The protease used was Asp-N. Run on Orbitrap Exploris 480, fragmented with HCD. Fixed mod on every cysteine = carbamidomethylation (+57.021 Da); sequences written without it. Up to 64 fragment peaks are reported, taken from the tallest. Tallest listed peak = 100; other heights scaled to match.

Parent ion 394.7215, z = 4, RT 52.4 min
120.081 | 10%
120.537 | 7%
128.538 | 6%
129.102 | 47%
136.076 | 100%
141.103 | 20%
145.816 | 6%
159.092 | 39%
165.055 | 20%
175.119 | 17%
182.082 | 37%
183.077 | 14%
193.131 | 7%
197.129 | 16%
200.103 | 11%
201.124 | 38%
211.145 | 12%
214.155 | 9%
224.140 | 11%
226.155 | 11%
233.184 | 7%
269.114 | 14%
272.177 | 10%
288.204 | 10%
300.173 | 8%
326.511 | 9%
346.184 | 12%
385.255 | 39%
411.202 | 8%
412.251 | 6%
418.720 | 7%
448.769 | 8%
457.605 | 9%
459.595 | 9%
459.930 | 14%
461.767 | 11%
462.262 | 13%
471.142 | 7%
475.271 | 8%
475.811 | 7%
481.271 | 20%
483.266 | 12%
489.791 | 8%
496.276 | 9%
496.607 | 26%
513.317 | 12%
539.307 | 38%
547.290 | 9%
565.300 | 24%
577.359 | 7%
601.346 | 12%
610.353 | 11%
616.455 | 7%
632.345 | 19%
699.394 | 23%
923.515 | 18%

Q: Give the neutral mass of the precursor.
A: Taking the proton mass 1.00728 off the m/z and then multiplying by 4 gives 1574.857 Da.

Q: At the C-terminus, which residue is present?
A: Residue: tyrosine (Y).

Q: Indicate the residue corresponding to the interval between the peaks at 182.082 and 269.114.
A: The spacing of 87.032 matches serine (S), whose residue mass is 87.032.

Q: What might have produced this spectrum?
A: AQLWLKRDPKASY (0.99)

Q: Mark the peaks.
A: immonium Y (136.076) | immonium W (159.092) | y9++ (539.307) | y1 (182.082) | y5 (565.300) | y10++ (632.345) | y2 (269.114) | b2-NH3 (183.077) | y11+++ isotope (459.930) | internal-LKRD (513.317) | b2 (200.103) | b10-NH3++ (610.353) | y5-H2O (547.290) | y11+++ (459.595) | y7++ (418.720)

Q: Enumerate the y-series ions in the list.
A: y1, y2, y5, y7, y9, y10 and y11.